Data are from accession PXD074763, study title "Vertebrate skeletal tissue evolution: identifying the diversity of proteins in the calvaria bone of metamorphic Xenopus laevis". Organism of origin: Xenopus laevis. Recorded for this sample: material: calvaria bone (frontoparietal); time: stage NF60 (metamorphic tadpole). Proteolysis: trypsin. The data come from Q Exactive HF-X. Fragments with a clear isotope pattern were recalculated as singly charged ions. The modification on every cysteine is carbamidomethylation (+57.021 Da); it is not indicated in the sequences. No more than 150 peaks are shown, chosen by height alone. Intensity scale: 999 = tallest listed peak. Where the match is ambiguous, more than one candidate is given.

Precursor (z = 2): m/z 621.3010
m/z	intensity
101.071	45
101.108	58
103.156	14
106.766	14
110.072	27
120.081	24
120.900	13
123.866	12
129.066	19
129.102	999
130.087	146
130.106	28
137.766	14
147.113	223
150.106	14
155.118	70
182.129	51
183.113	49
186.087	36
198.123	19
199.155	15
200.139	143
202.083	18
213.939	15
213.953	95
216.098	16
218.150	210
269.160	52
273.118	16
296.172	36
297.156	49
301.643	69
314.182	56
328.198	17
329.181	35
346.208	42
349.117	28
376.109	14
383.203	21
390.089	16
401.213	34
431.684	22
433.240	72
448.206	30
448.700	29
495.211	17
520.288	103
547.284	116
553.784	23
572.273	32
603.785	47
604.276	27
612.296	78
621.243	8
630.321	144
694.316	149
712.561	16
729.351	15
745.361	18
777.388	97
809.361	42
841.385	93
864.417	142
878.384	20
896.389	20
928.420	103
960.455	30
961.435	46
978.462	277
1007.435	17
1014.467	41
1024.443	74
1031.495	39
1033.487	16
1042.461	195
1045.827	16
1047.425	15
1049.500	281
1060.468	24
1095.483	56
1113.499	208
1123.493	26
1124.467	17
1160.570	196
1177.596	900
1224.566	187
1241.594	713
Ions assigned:
  147.113 y1 +K
  218.150 y2 +A
  346.208 y3 +Q
  433.240 y4 +S
  547.284 y5 +N
  694.316 y6 +M[Oxidation]
  841.385 y7 +F
  928.420 y8 +S
  1042.461 y9 +N
  1113.499 y10 +A
  200.139 b2 +KA
  314.182 b3 +N
  401.213 b4 +S
  809.361 b7 +FM[Oxidation]N
  896.389 b8 +S
  448.700 b8(2+)
  1024.443 b9 +Q
  1095.483 b10 +A
  129.102 y1-H2O
  130.087 y1-NH3
  328.198 y3-H2O
  329.181 y3-NH3
  630.321 y6-CH4SO
  777.388 y7-CH4SO
  864.417 y8-CH4SO
  978.462 y9-CH4SO
  1049.500 y10-CH4SO
  182.129 b2-H2O
  183.113 b2-NH3
  296.172 b3-H2O
  297.156 b3-NH3
  383.203 b4-H2O
  745.361 b7-CH4SO
  878.384 b8-H2O
  960.455 b9-CH4SO
  1031.495 b10-CH4SO
  101.108 a1
  612.296 precursor-H2O(2+)
  1241.594 precursor
  273.118 internal ANS
  349.117 internal M[Oxidation]NS
  101.071 imm(Q)
  120.081 imm(F)
  130.106 y1-H2O 13C
Top candidate: KANSFM[Oxidation]NSQAK
Match confidence: 99%
Calculated monoisotopic mass: 1240.5870 Da
Mass error: +0.3 ppm
Precursor neutral mass: 1240.587 Da
Stretches of unproven order: none